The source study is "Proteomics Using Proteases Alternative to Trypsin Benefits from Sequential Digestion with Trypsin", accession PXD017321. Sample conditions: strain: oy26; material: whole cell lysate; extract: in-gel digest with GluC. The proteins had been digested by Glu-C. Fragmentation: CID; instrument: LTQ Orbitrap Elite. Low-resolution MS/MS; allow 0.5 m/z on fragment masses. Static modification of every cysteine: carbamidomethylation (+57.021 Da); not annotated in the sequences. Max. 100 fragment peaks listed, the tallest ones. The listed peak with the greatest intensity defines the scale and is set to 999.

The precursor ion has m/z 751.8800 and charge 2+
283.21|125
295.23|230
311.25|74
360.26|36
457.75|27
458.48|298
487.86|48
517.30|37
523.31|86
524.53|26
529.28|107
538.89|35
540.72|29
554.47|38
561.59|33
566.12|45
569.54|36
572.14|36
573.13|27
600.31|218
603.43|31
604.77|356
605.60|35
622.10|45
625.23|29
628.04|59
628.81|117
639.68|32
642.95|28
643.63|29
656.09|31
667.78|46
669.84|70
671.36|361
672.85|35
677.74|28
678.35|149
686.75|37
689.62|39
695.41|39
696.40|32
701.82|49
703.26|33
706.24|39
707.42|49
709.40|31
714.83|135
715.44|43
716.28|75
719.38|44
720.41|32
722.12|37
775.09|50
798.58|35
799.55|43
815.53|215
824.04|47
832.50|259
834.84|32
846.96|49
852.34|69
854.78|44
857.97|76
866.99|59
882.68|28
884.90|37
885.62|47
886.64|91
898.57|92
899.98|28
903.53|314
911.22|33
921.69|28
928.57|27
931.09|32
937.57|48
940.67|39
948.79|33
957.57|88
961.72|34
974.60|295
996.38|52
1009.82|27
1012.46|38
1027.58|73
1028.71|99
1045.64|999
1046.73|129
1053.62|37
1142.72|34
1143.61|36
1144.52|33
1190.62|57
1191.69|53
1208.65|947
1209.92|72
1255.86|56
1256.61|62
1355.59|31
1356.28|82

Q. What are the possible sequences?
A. ITYLNNLAAAYFE
Confidence: 99%

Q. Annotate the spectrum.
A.
  295.23 y2
  529.28 y4
  600.31 y5
  671.36 y6
  898.57 y8
  1012.46 y9
  719.38 b6
  832.50 b7
  903.53 b8
  974.60 b9
  1045.64 b10
  1208.65 b11
  360.26 b3-H2O
  815.53 b7-NH3
  885.62 b8-H2O
  886.64 b8-NH3
  957.57 b9-NH3
  1027.58 b10-H2O
  1028.71 b10-NH3
  1190.62 b11-H2O
  1046.73 b10 M+1